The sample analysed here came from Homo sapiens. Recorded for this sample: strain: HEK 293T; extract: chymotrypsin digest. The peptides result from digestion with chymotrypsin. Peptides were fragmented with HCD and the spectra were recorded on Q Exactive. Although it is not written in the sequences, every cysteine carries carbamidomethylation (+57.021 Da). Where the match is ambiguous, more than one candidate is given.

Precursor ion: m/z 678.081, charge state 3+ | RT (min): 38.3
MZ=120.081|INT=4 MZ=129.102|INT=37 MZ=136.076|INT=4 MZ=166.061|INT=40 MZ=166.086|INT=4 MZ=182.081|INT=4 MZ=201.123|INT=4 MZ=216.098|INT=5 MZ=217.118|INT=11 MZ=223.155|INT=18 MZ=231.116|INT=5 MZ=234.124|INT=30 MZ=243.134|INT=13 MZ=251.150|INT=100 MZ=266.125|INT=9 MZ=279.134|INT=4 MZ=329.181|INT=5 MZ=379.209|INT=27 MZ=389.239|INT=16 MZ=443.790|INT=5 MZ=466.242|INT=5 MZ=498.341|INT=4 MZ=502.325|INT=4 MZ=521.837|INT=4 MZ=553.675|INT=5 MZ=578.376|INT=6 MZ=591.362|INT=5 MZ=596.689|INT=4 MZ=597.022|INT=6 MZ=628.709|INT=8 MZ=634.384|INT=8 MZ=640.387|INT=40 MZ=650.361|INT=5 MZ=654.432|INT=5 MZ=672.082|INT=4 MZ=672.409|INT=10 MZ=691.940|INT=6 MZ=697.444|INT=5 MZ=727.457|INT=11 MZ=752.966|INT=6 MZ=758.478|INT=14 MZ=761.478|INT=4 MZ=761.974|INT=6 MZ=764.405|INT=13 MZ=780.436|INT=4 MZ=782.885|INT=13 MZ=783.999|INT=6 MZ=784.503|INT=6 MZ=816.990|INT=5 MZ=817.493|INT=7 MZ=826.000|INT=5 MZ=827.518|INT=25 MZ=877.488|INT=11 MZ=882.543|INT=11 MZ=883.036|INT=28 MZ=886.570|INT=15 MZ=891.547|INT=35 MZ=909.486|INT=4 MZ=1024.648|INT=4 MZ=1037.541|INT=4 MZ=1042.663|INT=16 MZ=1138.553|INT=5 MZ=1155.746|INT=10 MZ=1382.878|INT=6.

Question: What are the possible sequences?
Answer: IHQSLAGGIIGVKGAKIKEL
Certainty: confident, 99%
Other candidates: nothing close

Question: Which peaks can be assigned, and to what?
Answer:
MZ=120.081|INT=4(n/a) MZ=129.102|INT=37(n/a) MZ=136.076|INT=4(n/a) MZ=166.061|INT=40(n/a) MZ=166.086|INT=4(n/a) MZ=182.081|INT=4(n/a) MZ=201.123|INT=4(internal-SL) MZ=216.098|INT=5(internal-QS) MZ=217.118|INT=11(n/a) MZ=223.155|INT=18(a2) MZ=231.116|INT=5(n/a) MZ=234.124|INT=30(n/a) MZ=243.134|INT=13(y2-H2O) MZ=251.150|INT=100(b2) MZ=266.125|INT=9(internal-HQ) MZ=279.134|INT=4(n/a) MZ=329.181|INT=5(internal-QSL) MZ=379.209|INT=27(b3) MZ=389.239|INT=16(y3) MZ=443.790|INT=5(y8++) MZ=466.242|INT=5(b4) MZ=498.341|INT=4(n/a) MZ=502.325|INT=4(y4) MZ=521.837|INT=4(y10++) MZ=553.675|INT=5(n/a) MZ=578.376|INT=6(y11++) MZ=591.362|INT=5(n/a) MZ=596.689|INT=4(n/a) MZ=597.022|INT=6(n/a) MZ=628.709|INT=8(n/a) MZ=634.384|INT=8(n/a) MZ=640.387|INT=40(y19+++) MZ=650.361|INT=5(b6) MZ=654.432|INT=5(n/a) MZ=672.082|INT=4(precursor-H2O+++) MZ=672.409|INT=10(precursor-NH3+++) MZ=691.940|INT=6(y14++) MZ=697.444|INT=5(n/a) MZ=727.457|INT=11(y15++) MZ=752.966|INT=6(n/a) MZ=758.478|INT=14(y7) MZ=761.478|INT=4(n/a) MZ=761.974|INT=6(n/a) MZ=764.405|INT=13(b8) MZ=780.436|INT=4(n/a) MZ=782.885|INT=13(n/a) MZ=783.999|INT=6(y16++) MZ=784.503|INT=6(y16++ M+1) MZ=816.990|INT=5(n/a) MZ=817.493|INT=7(n/a) MZ=826.000|INT=5(n/a) MZ=827.518|INT=25(y17++) MZ=877.488|INT=11(b9) MZ=882.543|INT=11(y18-H2O++) MZ=883.036|INT=28(y18-NH3++) MZ=886.570|INT=15(y8) MZ=891.547|INT=35(y18++) MZ=909.486|INT=4(n/a) MZ=1024.648|INT=4(y10-H2O) MZ=1037.541|INT=4(n/a) MZ=1042.663|INT=16(y10) MZ=1138.553|INT=5(n/a) MZ=1155.746|INT=10(y11) MZ=1382.878|INT=6(y14).